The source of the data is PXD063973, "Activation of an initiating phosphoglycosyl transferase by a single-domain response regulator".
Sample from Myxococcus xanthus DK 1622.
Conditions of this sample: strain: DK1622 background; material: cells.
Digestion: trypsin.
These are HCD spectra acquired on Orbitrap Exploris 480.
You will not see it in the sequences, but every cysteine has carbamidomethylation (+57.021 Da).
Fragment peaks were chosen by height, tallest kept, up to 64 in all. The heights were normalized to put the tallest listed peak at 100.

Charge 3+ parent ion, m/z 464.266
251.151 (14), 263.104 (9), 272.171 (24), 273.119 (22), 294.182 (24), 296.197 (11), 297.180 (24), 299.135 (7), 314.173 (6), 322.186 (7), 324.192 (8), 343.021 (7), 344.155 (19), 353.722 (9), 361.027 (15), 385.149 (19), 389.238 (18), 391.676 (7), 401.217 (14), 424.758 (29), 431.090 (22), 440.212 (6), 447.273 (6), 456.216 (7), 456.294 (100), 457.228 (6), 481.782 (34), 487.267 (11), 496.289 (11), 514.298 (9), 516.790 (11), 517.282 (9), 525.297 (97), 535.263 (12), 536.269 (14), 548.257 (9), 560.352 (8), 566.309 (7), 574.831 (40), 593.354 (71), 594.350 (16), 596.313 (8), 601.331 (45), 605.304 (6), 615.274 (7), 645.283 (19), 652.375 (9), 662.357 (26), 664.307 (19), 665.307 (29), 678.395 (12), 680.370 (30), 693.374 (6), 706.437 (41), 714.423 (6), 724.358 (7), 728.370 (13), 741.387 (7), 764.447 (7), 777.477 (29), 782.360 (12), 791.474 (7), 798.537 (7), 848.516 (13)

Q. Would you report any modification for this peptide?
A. Negative.

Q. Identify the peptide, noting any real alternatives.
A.
1. ELVSNAALHPALR (prob. 0.99)

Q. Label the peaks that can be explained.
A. 456.29 (y4) | 593.35 (y5) | 297.18 (y5^2) | 706.44 (y6) | 353.72 (y6^2) | 777.48 (y7) | 389.24 (y7^2) | 848.52 (y8) | 424.76 (y8^2) | 481.78 (y9^2) | 525.30 (y10^2) | 574.83 (y11^2) | 324.19 (b3-H2O) | 251.15 (LH internal) | 273.12 (SNA internal) | 322.19 (ALH internal) | 344.16 (SNAA internal)

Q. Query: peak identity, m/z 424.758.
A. Identity of m/z 424.758: y8^2 - the last 8 residues (AALHPALR), charge 2+.

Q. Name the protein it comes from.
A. Leucine rich repeat variant (MXAN_5812, Q1D074), residues 224 to 236.